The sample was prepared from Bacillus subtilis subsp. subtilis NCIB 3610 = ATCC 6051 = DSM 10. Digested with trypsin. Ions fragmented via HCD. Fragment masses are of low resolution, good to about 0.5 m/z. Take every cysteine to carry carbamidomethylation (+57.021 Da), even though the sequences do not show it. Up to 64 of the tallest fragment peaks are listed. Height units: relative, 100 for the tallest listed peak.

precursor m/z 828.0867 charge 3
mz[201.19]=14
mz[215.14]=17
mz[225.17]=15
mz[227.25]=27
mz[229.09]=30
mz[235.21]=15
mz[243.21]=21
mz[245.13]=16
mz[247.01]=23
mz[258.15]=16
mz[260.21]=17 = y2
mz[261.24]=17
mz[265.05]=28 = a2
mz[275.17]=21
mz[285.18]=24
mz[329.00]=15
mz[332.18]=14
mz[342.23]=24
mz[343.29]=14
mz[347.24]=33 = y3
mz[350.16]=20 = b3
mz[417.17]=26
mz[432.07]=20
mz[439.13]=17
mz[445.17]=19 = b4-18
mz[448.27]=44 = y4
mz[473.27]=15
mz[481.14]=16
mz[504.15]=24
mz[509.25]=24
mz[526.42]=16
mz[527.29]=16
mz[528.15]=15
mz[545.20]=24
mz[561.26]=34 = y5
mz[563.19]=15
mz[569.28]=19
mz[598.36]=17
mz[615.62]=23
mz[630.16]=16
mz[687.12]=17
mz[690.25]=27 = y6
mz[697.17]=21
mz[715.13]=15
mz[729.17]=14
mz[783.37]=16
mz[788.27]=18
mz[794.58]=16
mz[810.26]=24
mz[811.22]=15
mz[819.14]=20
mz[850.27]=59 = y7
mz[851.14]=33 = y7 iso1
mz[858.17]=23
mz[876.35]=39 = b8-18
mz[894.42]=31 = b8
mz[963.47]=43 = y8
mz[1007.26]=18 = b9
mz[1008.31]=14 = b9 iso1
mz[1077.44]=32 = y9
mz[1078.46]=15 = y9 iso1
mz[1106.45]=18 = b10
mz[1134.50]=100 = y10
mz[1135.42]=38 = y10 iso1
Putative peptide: EYGLSTNEIVELGNLCELTSLK
How sure: 0.99
Formula: C107H176N26O39S
Precursor error: +3.0 ppm
Explained intensity: 44%
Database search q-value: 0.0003
Source protein: Uncharacterized protein YkrK (ykrK, O31656)
Precursor neutral mass: 2481.238 Da
Order not fixed by the main ion series: E1-G3, L4-E8, E11-L12, L21-K22